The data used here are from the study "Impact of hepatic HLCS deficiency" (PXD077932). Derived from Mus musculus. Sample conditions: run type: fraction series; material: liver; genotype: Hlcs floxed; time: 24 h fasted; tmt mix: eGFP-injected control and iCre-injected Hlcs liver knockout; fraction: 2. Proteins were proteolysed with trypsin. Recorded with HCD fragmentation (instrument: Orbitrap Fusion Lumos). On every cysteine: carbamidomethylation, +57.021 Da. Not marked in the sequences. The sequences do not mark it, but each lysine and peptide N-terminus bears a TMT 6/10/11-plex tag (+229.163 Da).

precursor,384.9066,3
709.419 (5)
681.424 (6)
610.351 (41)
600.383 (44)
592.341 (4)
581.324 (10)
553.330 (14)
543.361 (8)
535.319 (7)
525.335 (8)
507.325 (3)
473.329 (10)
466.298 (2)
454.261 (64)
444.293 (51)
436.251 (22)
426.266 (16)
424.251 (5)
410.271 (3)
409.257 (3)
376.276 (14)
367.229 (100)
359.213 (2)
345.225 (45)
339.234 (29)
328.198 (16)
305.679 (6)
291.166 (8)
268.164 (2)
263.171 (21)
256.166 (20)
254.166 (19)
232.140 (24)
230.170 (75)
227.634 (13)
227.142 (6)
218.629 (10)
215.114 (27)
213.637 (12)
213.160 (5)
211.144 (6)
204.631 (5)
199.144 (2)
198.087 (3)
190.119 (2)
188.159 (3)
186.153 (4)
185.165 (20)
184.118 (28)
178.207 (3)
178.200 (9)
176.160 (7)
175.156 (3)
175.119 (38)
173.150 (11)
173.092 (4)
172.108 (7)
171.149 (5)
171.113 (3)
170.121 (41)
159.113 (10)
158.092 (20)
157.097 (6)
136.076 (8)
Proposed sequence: HSVGVVIGR (confidence 0.99)
PTMs: only the fixed ones; Monoisotopic mass: 1151.6978 Da; Share of listed intensity explained: 76%; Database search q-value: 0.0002; Protein match: Far upstream element-binding protein 2 (Khsrp, Q3U0V1); Protein's organism: Mus musculus; Residues the ladder does not order: none
Annotated peaks:
  367.229 b1
  230.170 whole tag
  454.261 b2
  444.293 y4
  345.225 y3
  600.383 y6
  610.351 b4
  175.119 y1
  339.234 a1
  184.118 b1++
  215.114 y2-NH3
  232.140 y2
  436.251 b2-H2O
  158.092 y1-NH3
  185.165 internal VI-CO
  256.166 internal VGV
  328.198 y3-NH3
  426.266 a2
  553.330 b3
  227.634 b2++
  218.629 b2-H2O++
  543.361 y5
  525.335 a3
  535.319 b3-H2O
  157.097 internal VG
  681.424 a5
  305.679 b4++
  171.149 internal VV-CO
  213.160 internal VI
  709.419 b5
  592.341 b4-H2O
  171.113 internal IG
  268.164 b3-H2O++
  199.144 internal VV